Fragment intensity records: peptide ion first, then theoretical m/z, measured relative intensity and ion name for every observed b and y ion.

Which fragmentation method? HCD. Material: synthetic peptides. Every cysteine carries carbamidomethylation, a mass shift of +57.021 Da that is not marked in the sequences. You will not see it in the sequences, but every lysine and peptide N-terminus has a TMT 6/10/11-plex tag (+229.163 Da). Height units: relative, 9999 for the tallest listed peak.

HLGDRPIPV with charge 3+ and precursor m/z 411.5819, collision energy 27
* (184.1182 100) "b1(2+)"
* (215.1390 3200) "y2"
* (367.2291 1000) "b1"
* (404.7350 500) "b5(2+)"
* (453.2614 500) "b6(2+)"
* (509.8034 9999) "b7(2+)"
* (652.3616 300) "b4"
* (753.4254 300) "y7"

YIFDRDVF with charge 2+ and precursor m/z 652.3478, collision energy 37
* (166.0863 1100) "y1"
* (265.1547 400) "y2"
* (393.2336 3798) "b1"
* (462.7607 1700) "b5(2+)"
* (506.3176 4199) "b2"
* (520.2742 9999) "b6(2+)"
* (536.2827 5000) "y4"
* (569.8083 900) "b7(2+)"
* (651.3097 700) "y5"
* (653.3860 3501) "b3"
* (768.4130 6601) "b4"
* (798.3781 1899) "y6"
* (911.4622 3000) "y7"

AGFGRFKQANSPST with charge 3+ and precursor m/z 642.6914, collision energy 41
* (120.0655 2199) "y1"
* (120.0811 3000) "immonium F"
* (207.0975 3100) "y2"
* (301.2073 6000) "b1"
* (304.1503 9999) "y3"
* (358.2288 2900) "b2"
* (359.7135 2500) "b5(2+)"
* (391.1823 1800) "y4"
* (505.2972 3000) "b3"
* (562.3187 2099) "b4"
* (611.8767 1300) "b7(2+)"
* (675.9059 1500) "b8(2+)"
* (682.8778 800) "y10(2+)"
* (718.4198 1100) "b5"
* (768.4460 6201) "b10(2+)"
* (811.9620 2800) "b11(2+)"
* (813.4335 1500) "y13(2+)"
* (865.4882 1500) "b6"
* (1421.7699 400) "y11"

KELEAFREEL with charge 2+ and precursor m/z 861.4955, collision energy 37
* (515.3209 4699) "b5(2+)"
* (546.2882 1700) "y4"
* (587.4281 4299) "b1"
* (588.8551 3601) "b6(2+)"
* (666.9056 7797) "b7(2+)"
* (693.3566 1700) "y5"
* (716.4707 4699) "b2"
* (731.4269 4399) "b8(2+)"
* (764.3937 9501) "y6"
* (795.9482 9999) "b9(2+)"
* (829.5547 1700) "b3"
* (893.4363 1899) "y7"
* (958.5974 6601) "b4"
* (1006.5204 4399) "y8"
* (1029.6345 1999) "b5"
* (1135.5630 3000) "y9"
* (1176.7029 1000) "b6"

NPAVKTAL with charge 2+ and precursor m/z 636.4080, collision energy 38
* (344.2131 9999) "b1"
* (441.2659 500) "b2"
* (464.8051 400) "y7(2+)"
* (484.8183 1899) "b5(2+)"
* (512.3030 1800) "b3"
* (535.3422 2700) "b6(2+)"
* (570.8607 2800) "b7(2+)"
* (611.3714 2099) "b4"
* (661.4446 2199) "y4"
* (760.5130 1200) "y5"
* (831.5501 500) "y6"
* (928.6029 7299) "y7"

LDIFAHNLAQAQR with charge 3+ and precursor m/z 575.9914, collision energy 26
* (458.2812 2500) "b2"
* (463.7685 6249) "b6(2+)"
* (469.2518 3750) "y8(2+)"
* (502.2732 2500) "y4"
* (520.7900 9999) "b7(2+)"
* (573.3104 6249) "y5"
* (577.3320 8749) "b8(2+)"
* (612.8505 1250) "b9(2+)"
* (634.8466 2500) "y11(2+)"
* (686.3944 5000) "y6"
* (718.4337 2500) "b4"
* (789.4708 7499) "b5"
* (800.4373 7499) "y7"

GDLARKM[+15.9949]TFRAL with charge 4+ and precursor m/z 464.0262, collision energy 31
* (402.2186 9999) "b2"
* (446.9341 1666) "y9(3+)"
* (484.6288 9999) "y10(3+)"
* (506.3085 1666) "y4"
* (515.3027 1666) "b3"

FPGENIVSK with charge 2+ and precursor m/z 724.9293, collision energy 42
* (376.2757 5000) "y1"
* (377.2386 9999) "b1"
* (463.3078 8197) "y2"
* (474.2914 300) "b2"
* (531.3129 700) "b3"
* (536.8137 300) "y8(2+)"
* (562.3762 6098) "y3"
* (660.3555 1400) "b4"
* (675.4603 1500) "y4"
* (774.3984 3100) "b5"
* (789.5032 1400) "y5"
* (887.4824 1200) "b6"
* (975.5672 900) "y7"
* (986.5508 700) "b7"
* (1072.6200 4499) "y8"

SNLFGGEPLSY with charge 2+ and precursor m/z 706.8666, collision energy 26
* (182.0812 700) "y1"
* (269.1132 1999) "y2"
* (479.2500 2199) "y4"
* (544.3292 500) "b3"
* (691.3976 1400) "b4"
* (748.4191 500) "b5"
* (805.4406 800) "b6"
* (934.4832 9999) "b7"
* (1144.6200 2500) "b9"
* (1231.6520 300) "b10"

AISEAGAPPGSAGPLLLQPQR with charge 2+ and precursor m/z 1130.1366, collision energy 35
* (175.1190 700) "y1"
* (301.2073 3501) "b1"
* (400.2303 1500) "y3"
* (414.2914 2500) "b2"
* (501.3234 1500) "b3"
* (528.2889 500) "y4"
* (630.3660 3300) "b4"
* (641.3729 700) "y5"
* (667.3830 300) "y13(2+)"
* (701.4031 2400) "b5"
* (715.9094 2199) "y14(2+)"
* (754.4570 500) "y6"
* (758.4246 6098) "b6"
* (829.4617 7597) "b7"
* (926.5145 400) "b8"
* (964.5938 600) "y8"
* (1021.6153 1000) "y9"
* (1080.5887 100) "b10"
* (1092.6523 600) "y10"
* (1167.6207 300) "b11"
* (1179.6844 400) "y11"
* (1236.7059 1000) "y12"
* (1238.6578 300) "b12"
* (1295.6793 300) "b13"
* (1333.7587 2099) "y13"
* (1430.8114 9999) "y14"
* (1501.8485 900) "y15"
* (1505.8162 100) "b15"
* (1558.8700 2099) "y16"
* (1618.9001 100) "b16"
* (1629.9071 1600) "y17"
* (1731.9843 200) "b17"
* (1758.9497 500) "y18"
* (1845.9817 1300) "y19"
* (1860.0428 100) "b18"
* (1959.0658 500) "y20"